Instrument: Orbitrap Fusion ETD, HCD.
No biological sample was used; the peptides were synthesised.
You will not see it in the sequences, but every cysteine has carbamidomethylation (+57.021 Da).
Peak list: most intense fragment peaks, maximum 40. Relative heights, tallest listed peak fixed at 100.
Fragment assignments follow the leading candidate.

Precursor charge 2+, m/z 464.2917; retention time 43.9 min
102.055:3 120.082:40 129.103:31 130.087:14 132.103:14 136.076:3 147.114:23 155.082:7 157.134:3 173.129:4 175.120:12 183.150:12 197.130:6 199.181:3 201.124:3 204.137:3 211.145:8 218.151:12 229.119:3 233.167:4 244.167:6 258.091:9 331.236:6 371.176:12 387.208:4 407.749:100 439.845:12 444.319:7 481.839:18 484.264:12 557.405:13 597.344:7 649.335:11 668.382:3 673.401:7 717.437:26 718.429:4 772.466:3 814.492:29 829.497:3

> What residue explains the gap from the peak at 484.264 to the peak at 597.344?
The spacing comes out at 113.080. That corresponds to leucine or isoleucine (L/I), residue mass 113.084.

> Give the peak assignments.
y1 +K: 147.114
y2 +A: 218.151
y3 +L: 331.236
y4 +L: 444.319
y5 +L: 557.405
y6 +C: 717.437
y7 +P: 814.492
y7 2+: 407.749
b2 +LP: 211.145
b3 +C: 371.176
b4 +L: 484.264
b5 +L: 597.344
y1-H2O: 129.103
y1-NH3: 130.087
y2-NH3: 201.124
a2: 183.150
PC internal: 258.091
CLL internal: 387.208
PCLLLA internal: 668.382
y6 13C: 718.429

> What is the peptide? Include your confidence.
LPCLLLAK
How sure: very high
Could also be: none found

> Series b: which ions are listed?
b2, b3, b4 and b5.